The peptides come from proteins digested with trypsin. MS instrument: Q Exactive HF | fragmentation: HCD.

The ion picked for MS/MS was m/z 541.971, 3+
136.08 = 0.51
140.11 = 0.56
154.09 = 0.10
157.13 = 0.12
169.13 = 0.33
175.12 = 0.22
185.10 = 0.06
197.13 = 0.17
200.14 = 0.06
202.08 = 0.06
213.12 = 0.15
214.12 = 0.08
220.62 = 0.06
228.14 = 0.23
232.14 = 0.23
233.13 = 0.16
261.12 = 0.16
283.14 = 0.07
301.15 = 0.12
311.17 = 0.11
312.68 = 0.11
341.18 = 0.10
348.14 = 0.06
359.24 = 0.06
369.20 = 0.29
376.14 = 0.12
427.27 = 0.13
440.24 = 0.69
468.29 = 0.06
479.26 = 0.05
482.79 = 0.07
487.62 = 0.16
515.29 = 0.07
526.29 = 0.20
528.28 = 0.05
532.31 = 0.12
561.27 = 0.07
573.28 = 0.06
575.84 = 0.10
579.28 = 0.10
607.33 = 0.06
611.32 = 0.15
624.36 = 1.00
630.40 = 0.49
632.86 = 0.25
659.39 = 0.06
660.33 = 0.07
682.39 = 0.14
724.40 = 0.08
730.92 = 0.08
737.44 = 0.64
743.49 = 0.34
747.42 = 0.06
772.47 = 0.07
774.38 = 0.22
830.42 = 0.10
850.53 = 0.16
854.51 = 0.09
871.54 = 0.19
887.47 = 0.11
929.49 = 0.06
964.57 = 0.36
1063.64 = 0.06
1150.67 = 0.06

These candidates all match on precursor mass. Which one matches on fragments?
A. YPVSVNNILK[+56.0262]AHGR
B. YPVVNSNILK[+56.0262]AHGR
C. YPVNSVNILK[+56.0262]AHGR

Option C.

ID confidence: good
Assignments: y1 at 175.12, y2 at 232.14, y3 at 369.20, y3(2+) at 185.10, y4 at 440.24, y4(2+) at 220.62, y5 at 624.36, y5(2+) at 312.68, y6 at 737.44, y7 at 850.53, y8 at 964.57, y8(2+) at 482.79, y9 at 1063.64, y10 at 1150.67, y10(2+) at 575.84, y11(2+) at 632.86, y12(2+) at 682.39, y13(2+) at 730.92, y13(3+) at 487.62, b2 at 261.12, b5 at 561.27, b6 at 660.33, b7 at 774.38, b8 at 887.47, y5-NH3 at 607.33, a2 at 233.13, internal-PV-CO at 169.13, internal-PV at 197.13, internal-NI-CO at 200.14, internal-NS at 202.08, internal-VN at 214.12, internal-NI at 228.14, internal-VNS-H2O at 283.14, internal-VNS at 301.15, internal-PVN at 311.17, internal-PVNSVN at 611.32, Imm-Y at 136.08